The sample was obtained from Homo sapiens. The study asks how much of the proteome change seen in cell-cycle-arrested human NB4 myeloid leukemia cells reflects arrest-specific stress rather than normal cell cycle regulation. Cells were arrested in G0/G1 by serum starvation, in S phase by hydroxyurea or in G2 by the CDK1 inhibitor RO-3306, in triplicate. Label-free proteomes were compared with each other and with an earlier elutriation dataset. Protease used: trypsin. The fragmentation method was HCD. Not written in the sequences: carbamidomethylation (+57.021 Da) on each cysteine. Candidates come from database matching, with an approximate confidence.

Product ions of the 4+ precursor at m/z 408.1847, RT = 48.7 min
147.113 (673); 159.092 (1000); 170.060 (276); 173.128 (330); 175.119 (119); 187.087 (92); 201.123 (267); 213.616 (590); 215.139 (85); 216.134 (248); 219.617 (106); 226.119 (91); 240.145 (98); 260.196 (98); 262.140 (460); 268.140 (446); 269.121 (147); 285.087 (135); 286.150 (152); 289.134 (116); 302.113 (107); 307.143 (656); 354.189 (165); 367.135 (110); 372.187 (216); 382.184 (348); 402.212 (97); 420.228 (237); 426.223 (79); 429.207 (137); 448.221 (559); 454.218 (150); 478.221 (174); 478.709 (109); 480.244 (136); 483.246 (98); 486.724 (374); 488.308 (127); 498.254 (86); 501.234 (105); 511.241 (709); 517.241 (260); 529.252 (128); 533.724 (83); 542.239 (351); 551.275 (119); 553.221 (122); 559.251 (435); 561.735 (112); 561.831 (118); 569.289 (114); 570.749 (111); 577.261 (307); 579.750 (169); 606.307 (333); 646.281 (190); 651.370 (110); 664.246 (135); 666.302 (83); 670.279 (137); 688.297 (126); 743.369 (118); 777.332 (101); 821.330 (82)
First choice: ERWGEDNHWICK - secure, 99%
PTMs: only the fixed ones | Calculated monoisotopic mass: 1628.7154 Da | Mass error: -3.5 ppm | Protein match: Tubulin--tyrosine ligase-like protein 12 (TTLL12, Q14166) | Position in protein: 408-419 | Observed mass: 1628.710 Da
Assignments: 159.09: imm W, 511.24: b4-18, 147.11: y1, 307.14: y2, 268.14: b2-18, 486.72: y7^2+, 542.24: y8-18^2+, 606.31: y4, 420.23: y3, 372.19: y5^2+, 579.75: y9^2+, 286.15: b2, 454.22: b3-18, 269.12: b2-17, 429.21: y6^2+, 529.25: b4, 551.28: internal NHWI, 743.37: y5, 289.13: y2-18, 570.75: y9-18^2+, 367.14: internal DNH